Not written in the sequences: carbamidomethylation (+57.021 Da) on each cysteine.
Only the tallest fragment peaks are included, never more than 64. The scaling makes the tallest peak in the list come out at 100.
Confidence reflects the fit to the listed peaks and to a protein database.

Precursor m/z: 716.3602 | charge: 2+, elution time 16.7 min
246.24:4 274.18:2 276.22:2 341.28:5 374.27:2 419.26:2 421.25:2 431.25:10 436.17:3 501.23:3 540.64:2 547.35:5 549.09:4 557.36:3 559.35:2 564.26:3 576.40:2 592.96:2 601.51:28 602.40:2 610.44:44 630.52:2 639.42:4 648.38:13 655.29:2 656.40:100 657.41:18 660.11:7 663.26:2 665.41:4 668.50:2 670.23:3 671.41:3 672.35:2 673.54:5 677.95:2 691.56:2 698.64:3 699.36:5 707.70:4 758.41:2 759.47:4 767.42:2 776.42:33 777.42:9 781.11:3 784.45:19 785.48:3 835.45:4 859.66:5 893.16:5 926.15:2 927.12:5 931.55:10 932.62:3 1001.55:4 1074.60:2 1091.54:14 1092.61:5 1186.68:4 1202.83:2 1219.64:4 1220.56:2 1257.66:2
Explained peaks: 246.24: y2, 341.28: b3, 374.27: y3, 431.25: y4, 501.23: b4, 559.35: y5, 610.44: y10(2+), 639.42: y6-NH3, 648.38: b5, 656.40: y6, 657.41: y6 13C, 660.11: y11(2+), 758.41: b6-H2O, 759.47: b6-NH3, 767.42: y7-NH3, 776.42: b6, 777.42: b6 13C, 784.45: y7, 785.48: y7 13C, 931.55: y8, 932.62: y8 13C, 1001.55: b8, 1091.54: y9, 1092.61: y9 13C, 1186.68: b10, 1219.64: y10, 1220.56: y10 13C, 1257.66: b11
Call: LVQCFQPQGQAR
Confidence in the match: 99%
Next best: none in contention
Modified residues: only the fixed ones; Molecular formula: C61H98N20O18S; Mass error: -2.1 ppm; Intensity explained: 72%; Bond coverage: 11 of 11; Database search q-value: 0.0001

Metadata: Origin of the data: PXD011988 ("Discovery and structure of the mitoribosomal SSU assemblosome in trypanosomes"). Sample origin: Trypanosoma brucei brucei TREU927. Experimental condition: strain: TREU927; material: affinity-purified mitoribosomal small subunit assembly intermediate. Cleavage enzyme: trypsin. Spectra were acquired on LTQ Orbitrap Elite. MS2 resolution: low (0.5 m/z tolerance).